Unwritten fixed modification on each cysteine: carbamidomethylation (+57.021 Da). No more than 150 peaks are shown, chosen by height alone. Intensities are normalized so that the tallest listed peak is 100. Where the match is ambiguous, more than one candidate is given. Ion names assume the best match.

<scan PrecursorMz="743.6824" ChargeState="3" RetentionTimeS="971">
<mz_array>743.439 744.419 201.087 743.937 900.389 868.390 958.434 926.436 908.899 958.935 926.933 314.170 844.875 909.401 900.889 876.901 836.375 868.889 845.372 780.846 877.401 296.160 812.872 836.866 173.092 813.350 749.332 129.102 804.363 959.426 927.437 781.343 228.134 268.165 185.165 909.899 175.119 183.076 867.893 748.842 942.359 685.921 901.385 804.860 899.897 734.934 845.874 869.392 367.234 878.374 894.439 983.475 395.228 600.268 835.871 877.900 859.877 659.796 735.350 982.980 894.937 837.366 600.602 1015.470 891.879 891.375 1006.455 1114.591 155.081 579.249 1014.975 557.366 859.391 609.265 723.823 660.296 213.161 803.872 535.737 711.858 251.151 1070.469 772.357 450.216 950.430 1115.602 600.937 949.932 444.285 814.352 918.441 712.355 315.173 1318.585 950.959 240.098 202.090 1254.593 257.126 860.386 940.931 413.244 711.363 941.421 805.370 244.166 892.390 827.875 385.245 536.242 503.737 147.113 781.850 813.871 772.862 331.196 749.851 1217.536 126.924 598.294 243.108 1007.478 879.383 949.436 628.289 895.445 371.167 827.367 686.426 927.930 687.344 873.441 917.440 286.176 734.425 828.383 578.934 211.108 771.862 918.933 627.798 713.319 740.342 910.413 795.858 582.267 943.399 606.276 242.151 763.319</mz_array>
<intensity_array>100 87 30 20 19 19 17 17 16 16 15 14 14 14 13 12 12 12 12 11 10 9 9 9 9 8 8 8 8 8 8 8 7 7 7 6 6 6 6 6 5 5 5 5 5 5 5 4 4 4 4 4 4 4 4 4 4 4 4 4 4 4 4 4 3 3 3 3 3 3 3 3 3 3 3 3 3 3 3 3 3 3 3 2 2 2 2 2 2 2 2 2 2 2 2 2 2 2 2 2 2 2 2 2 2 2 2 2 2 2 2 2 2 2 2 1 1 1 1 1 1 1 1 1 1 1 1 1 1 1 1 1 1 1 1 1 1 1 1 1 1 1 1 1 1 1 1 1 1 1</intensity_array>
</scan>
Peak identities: 175.119 [y1 +R], 450.216 [y3 +QM[+15.9949]], 579.249 [y4 +E], 942.359 [y7 +ESM[+15.9949]], 1070.469 [y8 +K], 535.737 [y8++], 1217.536 [y9 +F], 609.265 [y9++], 1318.585 [y10 +T], 659.796 [y10++], 723.823 [y11++ +Q], 780.846 [y12++ +N], 844.875 [y13++ +Q], 908.899 [y14++ +Q], 958.434 [y15++ +V], 1014.975 [y16++ +I], 201.087 [b2 +EA], 314.170 [b3 +I], 413.244 [b4 +V], 878.374 [y7-CH4SO], 503.737 [y8-CH4SO++], 600.268 [y9-H2O++], 627.798 [y10-CH4SO++], 748.842 [y12-CH4SO++], 812.872 [y13-CH4SO++], 835.871 [y13-H2O++], 836.375 [y13-NH3++], 876.901 [y14-CH4SO++], 899.897 [y14-H2O++], 900.389 [y14-NH3++], 926.436 [y15-CH4SO++], 949.436 [y15-H2O++], 949.932 [y15-NH3++], 982.980 [y16-CH4SO++], 1006.455 [y16-NH3++], 183.076 [b2-H2O], 296.160 [b3-H2O], 395.228 [b4-H2O], 894.439 [b8-NH3], 173.092 [a2], 286.176 [a3], 385.245 [a4], 185.165 [internal-IV-CO], 213.161 [internal-IV], 228.134 [internal-VQ], 243.108 [internal-QN], 257.126 [internal-QQ], 371.167 [internal-QQN], 202.090 [b2 isotope], 315.173 [b3 isotope], 536.242 [y8++ isotope], 660.296 [y10++ isotope], 781.343 [y12++ isotope], 781.850 [y12++ 2nd isotope], 845.372 [y13++ isotope], 845.874 [y13++ 2nd isotope], 877.401 [y14-CH4SO++ isotope], 877.900 [y14-CH4SO++ 2nd isotope], 879.383 [y7-CH4SO isotope], 895.445 [b8-NH3 isotope], 900.889 [y14-NH3++ isotope], 901.385 [y14-NH3++ 2nd isotope], 909.401 [y14++ isotope], 909.899 [y14++ 2nd isotope], 926.933 [y15-CH4SO++ isotope], 927.437 [y15-CH4SO++ 2nd isotope], 927.930 [y15-CH4SO++ 3rd isotope], 950.430 [y15-NH3++ isotope], 958.935 [y15++ isotope], 983.475 [y16-CH4SO++ isotope], 1015.470 [y16++ isotope]
Possible identities:
- EAIVQQNQTFKESM[+15.9949]EQM[+15.9949]R (firm)
Modified residues: oxidation on M14 and oxidation on M17 | Formula: C91H149N27O34S2 | Intensity explained: 50% | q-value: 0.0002 | Neutral mass: 2228.025 Da | Stretches of unproven order: E1-A2, E12-M14, Q16-M17

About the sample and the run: The protease here was trypsin. Fragmentation was done with HCD.